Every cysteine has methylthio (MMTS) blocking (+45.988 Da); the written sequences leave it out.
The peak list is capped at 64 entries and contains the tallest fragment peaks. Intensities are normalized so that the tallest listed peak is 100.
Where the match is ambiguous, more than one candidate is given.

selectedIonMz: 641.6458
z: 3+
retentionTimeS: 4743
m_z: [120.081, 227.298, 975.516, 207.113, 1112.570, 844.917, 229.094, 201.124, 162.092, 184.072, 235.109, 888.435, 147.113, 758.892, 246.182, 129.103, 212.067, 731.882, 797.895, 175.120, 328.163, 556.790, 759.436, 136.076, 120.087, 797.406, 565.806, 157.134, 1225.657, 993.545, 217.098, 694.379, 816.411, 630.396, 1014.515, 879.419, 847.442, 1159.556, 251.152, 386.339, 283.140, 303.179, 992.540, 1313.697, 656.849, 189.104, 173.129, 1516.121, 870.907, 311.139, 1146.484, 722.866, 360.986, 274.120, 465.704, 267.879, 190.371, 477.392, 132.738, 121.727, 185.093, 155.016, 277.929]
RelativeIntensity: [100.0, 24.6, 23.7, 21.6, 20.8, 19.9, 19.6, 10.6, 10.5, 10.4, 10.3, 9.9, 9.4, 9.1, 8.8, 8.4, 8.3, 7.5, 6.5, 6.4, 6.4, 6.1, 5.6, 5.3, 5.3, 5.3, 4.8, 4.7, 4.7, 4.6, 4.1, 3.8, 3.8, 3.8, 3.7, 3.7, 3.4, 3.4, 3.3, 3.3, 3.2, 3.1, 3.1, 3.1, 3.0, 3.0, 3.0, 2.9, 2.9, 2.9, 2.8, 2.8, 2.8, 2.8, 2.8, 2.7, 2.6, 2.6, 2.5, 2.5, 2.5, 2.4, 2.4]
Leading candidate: FSGN[Deamidated]GFSLHSEELTLQR [very high, 99%]
PTMs: deamidation on N4
Chemical formula: C84H127N23O29
Precursor mass error: -0.7 ppm
Matched intensity: 56%
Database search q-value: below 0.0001
Identified fragments: 120.081 (imm(F)), 173.129 (internal SL-CO), 175.120 (y1), 201.124 (internal SL), 207.113 (a2), 217.098 (b2-H2O), 235.109 (b2), 251.152 (internal LH), 274.120 (b3-H2O), 303.179 (y2), 556.790 (y9^2), 630.396 (y5), 656.849 (y11^2), 758.892 (y13^2), 759.436 (y6), 816.411 (y14^2), 844.917 (y15^2), 888.435 (y16^2), 975.516 (y8), 1112.570 (y9), 1146.484 (b11-H2O), 1225.657 (y10)

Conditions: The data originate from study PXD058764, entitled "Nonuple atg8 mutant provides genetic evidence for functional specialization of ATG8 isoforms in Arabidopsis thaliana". Sampled organism(s): Arabidopsis thaliana. The sample: strain: Col-0; material: seedlings, 7-day-old; extract: streptavidin pull-down of biotinylated proteins, on-bead trypsin digest. Enzymatic digestion was performed using trypsin. Tandem mass spectra were obtained on Orbitrap Exploris 480 by means of HCD fragmentation.